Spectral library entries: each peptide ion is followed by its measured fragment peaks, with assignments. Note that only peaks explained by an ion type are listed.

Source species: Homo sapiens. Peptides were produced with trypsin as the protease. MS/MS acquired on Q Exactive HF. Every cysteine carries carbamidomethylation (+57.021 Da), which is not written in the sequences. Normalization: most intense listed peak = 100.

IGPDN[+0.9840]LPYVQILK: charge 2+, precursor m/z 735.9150
101.071, 19 = imm(Q)
129.102, 65 = y1-H2O+
130.086, 28 = y1-NH3+
136.075, 72 = imm(Y)
143.118, 15 = a2+
147.112, 69 = y1+
171.112, 22 = b2+
260.196, 32 = y2+
270.109, 13 = int. GPD
328.113, 47 = int. PDN[+0.9840]
360.192, 9 = int. PYV
373.280, 13 = y3+
385.133, 17 = int. GPDN[+0.9840]
441.198, 26 = int. PDN[+0.9840]L
480.205, 13 = b5-H2O+
488.250, 21 = int. PYVQ
498.220, 20 = b5+
501.339, 15 = y4+
601.330, 19 = int. PYVQI
650.860, 58 = y11++
679.375, 13 = y12++
714.422, 16 = int. PYVQIL
860.524, 100 = y7+
973.612, 31 = y8+
1088.630, 15 = y9+
1203.664, 33 = y10+
Probability: 0.99

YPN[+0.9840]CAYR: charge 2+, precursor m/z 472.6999
112.087, 4 = imm(R-NH3)
136.075, 100 = imm(Y)
158.092, 7 = y1-NH3+
175.118, 44 = y1+
233.127, 9 = a2+
261.124, 3 = b2+
321.154, 3 = y2-NH3+
338.182, 6 = y2+
347.100, 3 = int. N[+0.9840]CA
373.115, 4 = int. PN[+0.9840]C
391.167, 73 = y6++
409.218, 11 = y3+
569.248, 47 = y4+
667.252, 3 = y5-NH3+
684.274, 66 = y5+
781.327, 45 = y6+
Probability: 0.99

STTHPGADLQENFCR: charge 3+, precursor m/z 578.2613
101.071, 38 = imm(Q)
102.055, 23 = imm(E)
110.071, 35 = imm(H)
120.081, 61 = imm(F)
133.043, 7 = imm(C(cam))
158.092, 12 = y1-NH3+
161.092, 12 = a2+
171.076, 13 = b2-H2O+
175.119, 68 = y1+
189.086, 9 = b2+
226.118, 11 = int. PGA
244.092, 8 = int. GAD
272.125, 9 = b3-H2O+
318.122, 13 = y2-NH3+
335.149, 27 = y2+
341.144, 22 = int. PGAD
384.165, 8 = b8++
399.198, 16 = a4+
409.179, 10 = b4-H2O+
418.175, 10 = y6-H2O++
427.191, 32 = b4+
482.217, 37 = y3+
596.259, 58 = y4+
652.305, 11 = b7+
707.283, 12 = y5-H2O+
708.272, 11 = y5-NH3+
725.301, 75 = y5+
767.331, 100 = b8+
836.331, 25 = y6-NH3+
852.421, 12 = a9+
853.357, 22 = y6+
862.401, 8 = b9-H2O+
880.421, 33 = b9+
1008.469, 10 = b10+
Probability: 0.99

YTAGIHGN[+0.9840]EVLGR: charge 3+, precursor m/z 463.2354
101.071, 3 = int. AG-CO
102.055, 6 = imm(E)
110.071, 28 = imm(H)
112.087, 3 = imm(R-NH3)
129.066, 3 = int. AG
136.075, 100 = imm(Y)
143.117, 10 = int. GI-CO
145.096, 3 = int. TA-CO
155.081, 3 = int. TA-H2O
158.092, 5 = y1-NH3+
171.112, 6 = int. GI
173.091, 4 = int. TA
175.118, 23 = y1+
195.087, 3 = int. HG
230.112, 7 = int. TAG
232.139, 3 = y2+
237.122, 14 = a2+
247.106, 5 = b2-H2O+
265.116, 4 = b2+
345.224, 4 = y3+
379.206, 4 = int. AGIH
441.723, 29 = y8++
444.293, 3 = y4+
526.776, 3 = y10++
562.294, 9 = y11++
573.335, 10 = y5+
612.819, 5 = y12++
688.359, 5 = y6+
745.380, 20 = y7+
882.440, 7 = y8+
Probability: 0.99

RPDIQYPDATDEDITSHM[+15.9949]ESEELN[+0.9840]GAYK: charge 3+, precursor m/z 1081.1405
110.071, 30 = imm(H)
129.102, 41 = y1-H2O+
130.086, 21 = y1-NH3+
136.075, 41 = imm(Y)
147.112, 47 = y1+
244.093, 8 = int. N[+0.9840]GA
254.160, 40 = b2+
310.175, 55 = y2+
369.186, 49 = b3+
381.214, 15 = y3+
438.234, 100 = y4+
482.270, 9 = b4+
553.260, 97 = y5+
610.330, 21 = b5+
666.347, 26 = y6+
680.800, 13 = y12-CH4SO++
712.802, 22 = y12++
756.315, 15 = y13++
758.827, 16 = b13++
773.392, 47 = b6+
774.841, 8 = y14-CH4SO++
795.387, 14 = y7+
806.843, 13 = y14++
863.385, 17 = y15++
968.938, 10 = b17-H2O++
977.943, 12 = b17++
985.469, 41 = b8+
1011.457, 24 = y9+
1051.451, 12 = b18++
1056.509, 12 = b9+
1140.504, 19 = y10+
1157.558, 8 = b10+
1223.539, 20 = y11-CH4SO+
1272.586, 19 = b11+
1287.543, 15 = y11+
1288.539, 24 = b22++
1345.080, 10 = b23++
1402.608, 19 = b24++
1511.611, 9 = y13+
1516.657, 30 = b13+
1629.735, 10 = b14+
Probability: 0.99